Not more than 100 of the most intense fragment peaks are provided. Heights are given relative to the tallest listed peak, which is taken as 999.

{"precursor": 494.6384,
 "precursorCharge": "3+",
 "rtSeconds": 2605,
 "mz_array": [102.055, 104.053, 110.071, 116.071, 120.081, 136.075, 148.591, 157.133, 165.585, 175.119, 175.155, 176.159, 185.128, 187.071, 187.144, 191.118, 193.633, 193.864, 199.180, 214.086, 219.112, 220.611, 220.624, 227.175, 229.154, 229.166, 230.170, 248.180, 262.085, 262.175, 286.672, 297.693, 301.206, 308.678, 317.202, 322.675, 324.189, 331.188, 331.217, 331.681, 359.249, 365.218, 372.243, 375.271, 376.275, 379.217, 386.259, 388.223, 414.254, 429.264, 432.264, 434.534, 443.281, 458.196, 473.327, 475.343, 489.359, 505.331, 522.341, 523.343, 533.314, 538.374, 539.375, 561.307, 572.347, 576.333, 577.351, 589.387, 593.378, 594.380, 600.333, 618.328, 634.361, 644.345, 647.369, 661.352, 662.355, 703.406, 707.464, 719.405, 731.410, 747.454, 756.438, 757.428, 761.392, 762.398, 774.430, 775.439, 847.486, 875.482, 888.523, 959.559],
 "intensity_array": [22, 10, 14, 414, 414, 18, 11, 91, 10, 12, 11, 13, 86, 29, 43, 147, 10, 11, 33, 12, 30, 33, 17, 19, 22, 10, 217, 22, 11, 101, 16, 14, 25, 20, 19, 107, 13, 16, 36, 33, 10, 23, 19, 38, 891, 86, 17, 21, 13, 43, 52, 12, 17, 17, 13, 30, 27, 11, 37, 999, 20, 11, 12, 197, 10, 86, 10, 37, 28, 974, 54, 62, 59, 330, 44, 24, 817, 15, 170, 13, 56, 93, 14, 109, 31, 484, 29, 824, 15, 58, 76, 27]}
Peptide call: [+229.1629]-TTETLIAFK[+229.1629], 99%
Modified residues: a TMT 6/10/11-plex tag on the N-terminus and a TMT 6/10/11-plex tag on K9; Elemental formula: C63[13C]8H118N12[15N]2O19; Share of listed intensity explained: 73%; Species: Oceanidesulfovibrio marinus; Precursor neutral mass: 1480.893 Da
Identified fragments: 102.055: E immonium, 120.081: F immonium, 157.133: int IA-CO, 185.128: int IA, 191.118: int AF-CO, 199.180: int LI-CO, 219.112: int AF, 227.175: int LI, 230.170: cleaved tag, 262.175: y(2)++, 297.693: y(3)++, 331.217: b(1)+, 359.249: y(1)-NH3+, 376.275: y(1)+, 414.254: b(2)-H2O+, 432.264: b(2)+, 505.331: y(2)-H2O+, 523.343: y(2)+, 533.314: a(3)+, 561.307: b(3)+, 577.351: y(3)-NH3+, 594.380: y(3)+, 634.361: a(4)+, 644.345: b(4)-H2O+, 662.355: b(4)+, 707.464: y(4)+, 757.428: b(5)-H2O+, 775.439: b(5)+, 888.523: b(6)+, 959.559: b(7)+

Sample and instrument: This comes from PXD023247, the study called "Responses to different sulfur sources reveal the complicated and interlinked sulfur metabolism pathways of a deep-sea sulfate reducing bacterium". The sample is from Oceanidesulfovibrio marinus. Sample conditions: run type: fraction series; strain: CS1; material: cells. Cleaved with trypsin. Fragmentation: HCD; instrument: Q Exactive Plus.